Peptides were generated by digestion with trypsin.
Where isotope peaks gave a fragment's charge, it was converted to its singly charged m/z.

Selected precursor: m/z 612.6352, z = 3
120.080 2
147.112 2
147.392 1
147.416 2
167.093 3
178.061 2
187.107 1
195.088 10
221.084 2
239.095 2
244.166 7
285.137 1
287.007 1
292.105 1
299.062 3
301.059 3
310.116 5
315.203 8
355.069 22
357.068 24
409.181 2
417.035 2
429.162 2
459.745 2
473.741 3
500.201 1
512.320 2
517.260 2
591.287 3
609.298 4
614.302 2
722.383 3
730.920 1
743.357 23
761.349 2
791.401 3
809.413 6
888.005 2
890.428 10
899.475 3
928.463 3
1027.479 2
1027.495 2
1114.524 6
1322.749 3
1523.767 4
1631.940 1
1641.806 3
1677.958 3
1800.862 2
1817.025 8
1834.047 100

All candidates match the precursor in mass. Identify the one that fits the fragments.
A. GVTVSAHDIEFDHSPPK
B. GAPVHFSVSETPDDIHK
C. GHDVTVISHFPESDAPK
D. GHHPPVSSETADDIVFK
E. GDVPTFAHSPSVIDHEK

GHDVTVISHFPESDAPK, listed as C. Matching the b and y ions to the spectrum gives 2 for A, 2 for B, 18 for C, 3 for D and 1 for E.

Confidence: 0.99
Fragment matches: 120.08 (imm(F)), 147.11 (y1), 167.09 (a2), 195.09 (b2), 244.17 (y2), 292.11 (b3-H2O), 310.12 (b3), 315.20 (y3), 409.18 (b4), 429.16 (int PESD), 473.74 (b9 2+), 500.20 (int PESDA), 517.26 (y5), 591.29 (b6-H2O), 609.30 (b6), 614.30 (y11 2+), 722.38 (b7), 743.36 (y7), 761.35 (b14 2+), 791.40 (b8-H2O), 809.41 (b8), 890.43 (y8), 928.46 (b9-H2O), 1027.48 (y9), 1114.52 (y10), 1641.81 (y15)